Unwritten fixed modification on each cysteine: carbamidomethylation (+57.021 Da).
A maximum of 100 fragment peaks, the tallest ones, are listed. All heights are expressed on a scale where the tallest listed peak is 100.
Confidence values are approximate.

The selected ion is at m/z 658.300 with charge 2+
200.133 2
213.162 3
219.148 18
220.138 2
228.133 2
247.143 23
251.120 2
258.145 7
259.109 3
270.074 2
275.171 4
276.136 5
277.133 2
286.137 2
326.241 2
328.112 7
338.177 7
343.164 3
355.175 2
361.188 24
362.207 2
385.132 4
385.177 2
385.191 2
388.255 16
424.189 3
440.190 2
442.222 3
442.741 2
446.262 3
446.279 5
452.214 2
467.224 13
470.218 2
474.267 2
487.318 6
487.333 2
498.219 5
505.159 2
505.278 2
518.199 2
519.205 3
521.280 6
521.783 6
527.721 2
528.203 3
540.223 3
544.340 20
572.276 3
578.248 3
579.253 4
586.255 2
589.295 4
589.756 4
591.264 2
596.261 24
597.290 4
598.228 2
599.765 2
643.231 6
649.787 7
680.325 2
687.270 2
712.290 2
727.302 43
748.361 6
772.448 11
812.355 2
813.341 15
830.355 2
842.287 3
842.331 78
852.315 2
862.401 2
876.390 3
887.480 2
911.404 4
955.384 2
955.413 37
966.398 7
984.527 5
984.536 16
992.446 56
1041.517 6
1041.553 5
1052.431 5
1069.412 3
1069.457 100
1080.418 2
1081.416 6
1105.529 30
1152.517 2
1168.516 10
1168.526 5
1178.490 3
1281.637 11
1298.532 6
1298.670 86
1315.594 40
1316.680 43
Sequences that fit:
1) FVNLDMEEYR | confident, 99%
Chemical formula: C58H86N14O19S
Calculated mass: 1314.5914 Da
Share of listed intensity explained: 45%
Cleavages seen: 8 of 9
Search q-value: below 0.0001
Source protein: L-glutamate gamma-semialdehyde dehydrogenase (Amuc_2066, B2UPA5)
Residues whose order the peaks leave open: Y9-R10
Interpreted peaks: 338.177 [y2], 467.224 [y3], 596.261 [y4], 727.302 [y5], 842.331 [y6], 955.413 [y7], 1069.457 [y8], 1168.526 [y9], 247.143 [b2], 361.188 [b3], 474.267 [b4], 589.295 [b5], 578.248 [y4-H2O], 1052.431 [y8-NH3], 572.276 [b5-NH3], 219.148 [a2], 649.787 [parent-NH3 2+], 1315.594 [parent], 228.133 [NL internal], 505.159 [DMEE internal]
Probably co-isolated: QFGPDDLGVIQK (2+), giving 275.171 [y2], 388.255 [y3], 487.318 [y4], 544.340 [y5], 772.448 [y7], 887.480 [y8], 984.536 [y9], 1041.553 [y10]

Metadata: The sample was taken from Akkermansia muciniphila ATCC BAA-835. Conditions of this sample: strain: ATCC BAA-835; treatment: monoculture; medium: BHI base medium; material: cell pellet; time: 24 h. Protease: trypsin. Instrument = timsTOF Pro.